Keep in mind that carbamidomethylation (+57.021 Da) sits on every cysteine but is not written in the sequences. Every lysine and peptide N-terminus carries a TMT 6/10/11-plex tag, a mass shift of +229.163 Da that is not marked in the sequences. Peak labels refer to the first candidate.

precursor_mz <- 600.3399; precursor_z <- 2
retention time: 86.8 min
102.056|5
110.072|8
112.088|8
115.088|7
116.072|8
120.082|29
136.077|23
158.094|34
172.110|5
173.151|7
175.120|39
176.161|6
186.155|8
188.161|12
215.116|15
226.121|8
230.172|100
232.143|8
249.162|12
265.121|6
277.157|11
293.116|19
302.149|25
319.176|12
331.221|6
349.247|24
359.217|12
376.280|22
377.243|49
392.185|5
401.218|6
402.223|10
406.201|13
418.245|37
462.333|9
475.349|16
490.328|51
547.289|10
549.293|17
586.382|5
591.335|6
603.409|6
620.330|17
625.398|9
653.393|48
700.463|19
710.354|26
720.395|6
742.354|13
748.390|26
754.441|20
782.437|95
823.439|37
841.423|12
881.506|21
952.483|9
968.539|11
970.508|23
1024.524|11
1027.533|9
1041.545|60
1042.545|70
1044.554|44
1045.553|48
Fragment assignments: 230.17 whole tag, 782.44 b4, 490.33 b2, 377.24 b1, 653.39 b3, 175.12 y1, 823.44 y7, 418.25 y4, 158.09 y1-NH3, 120.08 immonium F, 710.35 y6, 302.15 y3-NH3, 349.25 a1, 136.08 immonium Y, 881.51 b5, 754.44 a4, 293.12 YE internal, 215.12 y2-NH3, 406.20 LYE internal, 319.18 y3, 249.16 LY-CO internal, 277.16 LY internal, 968.54 b6, 547.29 y5, 462.33 a2, 625.40 a3, 232.14 y2, 112.09 immonium R-NH3, 591.34 p-H2O^2, 265.12 YE-CO internal, 401.22 y4-NH3, 102.06 immonium E, 392.19 YEV internal
Best hit: FLYEVSGR
Confidence: very high, 99%
Modified residues: only the fixed ones
Calculated mass: 1198.6549 Da
Mass error: +8.6 ppm
Cleavages seen: 7 of 7
From protein: Threonine synthase (Dhaf_3053, B8G015)
Location: 328-335
Protein's organism: Desulfitobacterium hafniense
Stretches of unproven order: none

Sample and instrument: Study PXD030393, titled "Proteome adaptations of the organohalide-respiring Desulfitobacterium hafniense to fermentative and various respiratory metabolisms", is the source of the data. Biological source: Desulfitobacterium hafniense DCB-2. Recorded for this sample: strain: DCB-2; material: cells; extract: OFF-Gel peptide fraction; fraction: 05. Digested with trypsin. The instrument was Orbitrap Fusion Lumos, and the fragmentation method was HCD.